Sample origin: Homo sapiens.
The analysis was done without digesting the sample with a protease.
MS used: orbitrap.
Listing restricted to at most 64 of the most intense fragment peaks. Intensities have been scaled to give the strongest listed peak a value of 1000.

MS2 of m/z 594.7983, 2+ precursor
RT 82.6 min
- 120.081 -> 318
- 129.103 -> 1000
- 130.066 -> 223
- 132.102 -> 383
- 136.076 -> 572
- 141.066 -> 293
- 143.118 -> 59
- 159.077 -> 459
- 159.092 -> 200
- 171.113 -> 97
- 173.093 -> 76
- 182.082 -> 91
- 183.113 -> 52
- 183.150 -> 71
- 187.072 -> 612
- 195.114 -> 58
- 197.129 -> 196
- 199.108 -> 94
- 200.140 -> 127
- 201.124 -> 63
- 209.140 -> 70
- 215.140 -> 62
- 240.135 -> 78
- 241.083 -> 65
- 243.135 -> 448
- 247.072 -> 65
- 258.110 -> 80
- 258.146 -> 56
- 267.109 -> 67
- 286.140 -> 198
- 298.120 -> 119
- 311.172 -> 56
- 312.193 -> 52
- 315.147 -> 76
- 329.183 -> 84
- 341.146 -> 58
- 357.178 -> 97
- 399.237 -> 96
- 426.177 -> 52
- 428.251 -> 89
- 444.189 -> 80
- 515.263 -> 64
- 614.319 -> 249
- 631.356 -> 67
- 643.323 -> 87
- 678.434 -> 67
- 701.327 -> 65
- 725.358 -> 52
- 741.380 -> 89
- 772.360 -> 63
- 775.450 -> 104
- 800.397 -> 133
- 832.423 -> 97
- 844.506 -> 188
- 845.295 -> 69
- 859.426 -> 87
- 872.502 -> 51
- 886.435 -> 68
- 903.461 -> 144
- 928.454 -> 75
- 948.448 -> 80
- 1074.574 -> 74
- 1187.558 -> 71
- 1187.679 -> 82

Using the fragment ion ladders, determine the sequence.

Precursor m/z 594.7983, charge 2+, neutral mass 1187.582 Da.

Here is the y series, read from the C-terminus and starting from water plus a proton (19.018):
y1 132.102: +113.084 = L/I
y? 832.423: +700.321 = a gap, left open
y? 903.461: +71.038 = A
MH+ - last y ion: 285.13 = a mass that would fit E + R, or V + W

Reading the b ions from the N-terminus, with a proton (1.007) as the start:
b? 187.072: +186.065 = a mass that would fit W, or A + D, or E + G
b? 286.140: +99.068 = V
b? 357.178: +71.038 = A
b? 614.319: +257.141 = a mass that would fit E + K, or R + T
b? 800.397: +186.078 = W
b? 928.454: +128.057 = Q
Spacing between the final b ion and MH+ minus water: 242.12 = a mass that would fit E + L/I, or K + N

Between the cleavages of b 928.454 and y 132.102, by the precursor mass: 129.04 = E

So far the sequence reads (186.065 Da)VA(257.141 Da)WQEL, with masses in place of the unread parts. Each L may be isoleucine.

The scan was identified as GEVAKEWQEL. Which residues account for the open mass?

Gap 186.065 -> GE (186.064)
Gap 257.141 -> KE (257.138)
Peptide mass: 1187.582 Da (calculated).

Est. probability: 0.98
Peak annotations: 132.10 = y1+, 832.42 = y6+, 903.46 = y7+, 187.07 = b2+, 286.14 = b3+, 357.18 = b4+, 614.32 = b6+, 800.40 = b7+, 928.45 = b8+, 243.14 = y2-H2O+, 886.44 = y7-NH3+, 159.08 = a2+, 258.15 = a3+, 329.18 = a4+, 426.18 = internal EWQ-H2O, 428.25 = internal EVAK, 444.19 = internal EWQ, 515.26 = internal AKEW, 159.09 = imm(W)